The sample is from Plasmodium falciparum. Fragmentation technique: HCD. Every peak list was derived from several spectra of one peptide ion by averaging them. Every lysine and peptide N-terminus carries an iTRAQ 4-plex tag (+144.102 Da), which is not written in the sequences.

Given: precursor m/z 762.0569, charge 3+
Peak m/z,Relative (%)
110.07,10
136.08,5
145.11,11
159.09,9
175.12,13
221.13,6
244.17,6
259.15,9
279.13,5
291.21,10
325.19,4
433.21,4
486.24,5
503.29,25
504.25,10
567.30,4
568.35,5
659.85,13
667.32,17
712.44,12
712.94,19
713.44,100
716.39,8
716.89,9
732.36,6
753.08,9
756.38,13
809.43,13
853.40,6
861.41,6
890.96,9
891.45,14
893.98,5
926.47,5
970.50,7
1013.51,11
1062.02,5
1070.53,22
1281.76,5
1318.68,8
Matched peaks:
* 175.12 = y1
* 503.29 = y4
* 732.36 = y6
* 861.41 = y7
* 567.30 = y8^2
* 1318.68 = y10
* 659.85 = y10^2
* 716.39 = y11^2
* 809.43 = y12^2
* 890.96 = y13^2
* 926.47 = y14^2
* 1013.51 = y16^2
* 259.15 = b1
* 433.21 = b3
* 504.25 = b4
* 667.32 = b5
* 853.40 = b6
* 486.24 = b4-H2O
* 756.38 = p-NH3^3
* 136.08 = immonium Y
* 159.09 = immonium W
* 145.11 = cleaved tag
* 716.89 = y11^2+i
* 891.45 = y13^2+i
Proposed peptide: NSSAYWLGQKENDSLQR (high, 99%)
Mods: only the fixed ones
Monoisotopic mass: 2283.1487 Da
Explained intensity: 50%
Bonds covered: 11 of 16
Order not shown by the fragments: G8-Q9, N12-D13, S14-Q16